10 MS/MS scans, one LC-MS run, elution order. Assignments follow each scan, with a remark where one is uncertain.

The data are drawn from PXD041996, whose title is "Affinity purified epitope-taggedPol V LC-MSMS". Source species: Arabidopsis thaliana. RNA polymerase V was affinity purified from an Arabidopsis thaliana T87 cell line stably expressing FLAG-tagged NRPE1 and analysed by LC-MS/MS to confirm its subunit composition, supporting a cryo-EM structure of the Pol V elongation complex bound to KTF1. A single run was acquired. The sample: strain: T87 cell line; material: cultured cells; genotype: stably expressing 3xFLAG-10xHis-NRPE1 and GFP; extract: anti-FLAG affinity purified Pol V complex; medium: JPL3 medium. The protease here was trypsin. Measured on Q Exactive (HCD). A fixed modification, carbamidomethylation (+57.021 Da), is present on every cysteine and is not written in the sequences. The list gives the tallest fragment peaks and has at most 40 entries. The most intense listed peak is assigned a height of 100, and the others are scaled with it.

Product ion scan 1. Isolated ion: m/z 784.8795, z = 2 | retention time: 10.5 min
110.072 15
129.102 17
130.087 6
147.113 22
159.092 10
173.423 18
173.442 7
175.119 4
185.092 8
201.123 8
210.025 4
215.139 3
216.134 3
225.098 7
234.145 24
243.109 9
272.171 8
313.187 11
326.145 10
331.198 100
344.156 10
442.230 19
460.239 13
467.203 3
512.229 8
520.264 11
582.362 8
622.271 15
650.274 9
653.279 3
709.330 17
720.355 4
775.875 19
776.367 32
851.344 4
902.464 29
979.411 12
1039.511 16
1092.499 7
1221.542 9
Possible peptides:
1. QNTWHGGSQIEPSK - 99%
Precursor mass error: +4.2 ppm
Neutral mass: 1567.744 Da
Residues the ladder does not order: Q1-N2, G6-I10
Peak annotations: 110.07 -> Imm-H, 129.10 -> y1-H2O, 130.09 -> y1-NH3, 147.11 -> y1, 159.09 -> Imm-W, 185.09 -> internal PS, 216.13 -> y2-H2O, 225.10 -> b2-H2O, 234.15 -> y2, 243.11 -> b2, 313.19 -> y3-H2O, 326.15 -> b3-H2O, 331.20 -> y3, 344.16 -> b3, 442.23 -> y4-H2O, 460.24 -> y4, 512.23 -> b4-H2O, 520.26 -> y10^2, 650.27 -> b5-NH3, 775.88 -> precursor-H2O^2, 776.37 -> precursor-NH3^2, 851.34 -> b8-NH3, 902.46 -> y9, 979.41 -> b9-NH3, 1039.51 -> y10, 1092.50 -> b10-NH3, 1221.54 -> b11-NH3

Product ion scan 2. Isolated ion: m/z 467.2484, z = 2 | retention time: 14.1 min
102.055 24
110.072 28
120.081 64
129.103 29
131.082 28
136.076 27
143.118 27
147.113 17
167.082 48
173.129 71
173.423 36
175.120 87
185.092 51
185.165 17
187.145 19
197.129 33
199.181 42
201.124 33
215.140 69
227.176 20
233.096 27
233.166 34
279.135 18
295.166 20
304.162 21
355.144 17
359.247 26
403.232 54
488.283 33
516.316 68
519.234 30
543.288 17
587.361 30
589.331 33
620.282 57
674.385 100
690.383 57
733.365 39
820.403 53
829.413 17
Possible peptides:
1. LSLTCPSR - 85%
Precursor mass error: +7.8 ppm
Neutral mass: 932.482 Da
Residues the ladder does not order: C5-S7
Peak annotations: 173.13 -> a2, 175.12 -> y1, 201.12 -> b2, 519.23 -> y4, 620.28 -> y5, 733.37 -> y6, 820.40 -> y7

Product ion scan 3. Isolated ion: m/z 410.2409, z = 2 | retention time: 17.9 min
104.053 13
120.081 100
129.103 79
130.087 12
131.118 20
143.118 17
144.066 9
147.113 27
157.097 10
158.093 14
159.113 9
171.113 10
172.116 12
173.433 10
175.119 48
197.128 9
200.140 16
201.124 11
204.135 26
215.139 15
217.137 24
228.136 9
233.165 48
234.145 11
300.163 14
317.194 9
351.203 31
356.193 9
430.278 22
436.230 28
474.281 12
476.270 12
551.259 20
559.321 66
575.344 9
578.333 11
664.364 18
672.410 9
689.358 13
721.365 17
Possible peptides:
1. LQNLFGK - 80%
Neutral mass: 818.467 Da
Peak annotations: 120.08 -> Imm-F, 129.10 -> y1-H2O, 130.09 -> y1-NH3, 147.11 -> y1, 204.14 -> y2, 351.20 -> y3, 356.19 -> b3, 578.33 -> y5, 689.36 -> y6-NH3

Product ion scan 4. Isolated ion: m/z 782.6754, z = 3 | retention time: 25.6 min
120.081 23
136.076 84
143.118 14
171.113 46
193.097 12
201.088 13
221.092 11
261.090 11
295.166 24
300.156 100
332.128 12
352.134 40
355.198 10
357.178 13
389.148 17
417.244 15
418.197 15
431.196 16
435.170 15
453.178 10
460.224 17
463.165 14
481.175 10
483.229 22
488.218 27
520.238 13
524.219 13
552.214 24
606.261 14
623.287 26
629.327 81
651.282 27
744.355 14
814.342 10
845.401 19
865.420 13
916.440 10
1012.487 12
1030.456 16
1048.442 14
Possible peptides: no peptide assigned
Neutral mass: 2345.004 Da

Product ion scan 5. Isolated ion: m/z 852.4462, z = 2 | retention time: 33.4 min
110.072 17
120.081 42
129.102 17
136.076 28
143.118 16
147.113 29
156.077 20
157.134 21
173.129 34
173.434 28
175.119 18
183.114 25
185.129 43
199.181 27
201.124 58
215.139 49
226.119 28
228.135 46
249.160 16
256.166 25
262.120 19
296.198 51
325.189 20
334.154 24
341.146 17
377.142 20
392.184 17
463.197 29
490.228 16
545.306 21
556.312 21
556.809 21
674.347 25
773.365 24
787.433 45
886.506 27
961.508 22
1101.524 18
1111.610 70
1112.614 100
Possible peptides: unknown
Neutral mass: 1702.878 Da

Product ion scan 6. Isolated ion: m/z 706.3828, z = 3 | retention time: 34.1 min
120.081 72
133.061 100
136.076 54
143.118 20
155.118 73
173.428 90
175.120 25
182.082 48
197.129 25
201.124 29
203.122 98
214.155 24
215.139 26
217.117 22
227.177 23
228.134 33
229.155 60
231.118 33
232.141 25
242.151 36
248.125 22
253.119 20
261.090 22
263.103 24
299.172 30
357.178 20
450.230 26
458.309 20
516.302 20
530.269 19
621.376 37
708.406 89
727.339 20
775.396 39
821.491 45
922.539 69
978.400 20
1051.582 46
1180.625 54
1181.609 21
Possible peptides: not identified
Neutral mass: 2116.127 Da

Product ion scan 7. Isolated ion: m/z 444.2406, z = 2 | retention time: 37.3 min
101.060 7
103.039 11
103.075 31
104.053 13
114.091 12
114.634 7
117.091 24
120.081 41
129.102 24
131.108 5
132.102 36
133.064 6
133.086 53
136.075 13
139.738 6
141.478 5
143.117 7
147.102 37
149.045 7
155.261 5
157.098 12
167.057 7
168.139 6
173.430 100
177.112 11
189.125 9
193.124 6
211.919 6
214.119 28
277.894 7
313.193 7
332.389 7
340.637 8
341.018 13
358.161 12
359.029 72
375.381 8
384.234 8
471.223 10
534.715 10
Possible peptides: none found
Neutral mass: 886.467 Da

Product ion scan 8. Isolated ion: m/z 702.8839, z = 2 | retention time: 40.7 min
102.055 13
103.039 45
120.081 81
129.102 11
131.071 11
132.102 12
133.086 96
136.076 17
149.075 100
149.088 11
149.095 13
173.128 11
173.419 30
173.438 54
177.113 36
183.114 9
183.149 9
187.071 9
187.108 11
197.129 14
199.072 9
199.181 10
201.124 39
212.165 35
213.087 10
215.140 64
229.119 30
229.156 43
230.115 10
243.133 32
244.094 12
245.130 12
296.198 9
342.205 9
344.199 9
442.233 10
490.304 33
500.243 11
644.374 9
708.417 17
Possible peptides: no confident match
Neutral mass: 1403.753 Da

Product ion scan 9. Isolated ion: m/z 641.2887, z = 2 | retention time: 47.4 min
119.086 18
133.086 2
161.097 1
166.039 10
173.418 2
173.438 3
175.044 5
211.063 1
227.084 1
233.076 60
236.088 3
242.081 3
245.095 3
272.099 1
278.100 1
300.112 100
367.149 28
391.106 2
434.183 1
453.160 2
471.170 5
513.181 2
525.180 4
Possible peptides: unknown
Neutral mass: 1280.563 Da

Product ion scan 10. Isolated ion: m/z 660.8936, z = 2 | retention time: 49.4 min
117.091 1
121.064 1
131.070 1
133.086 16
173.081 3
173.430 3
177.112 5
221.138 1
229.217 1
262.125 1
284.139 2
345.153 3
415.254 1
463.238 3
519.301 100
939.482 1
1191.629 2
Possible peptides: no peptide assigned
Neutral mass: 1319.773 Da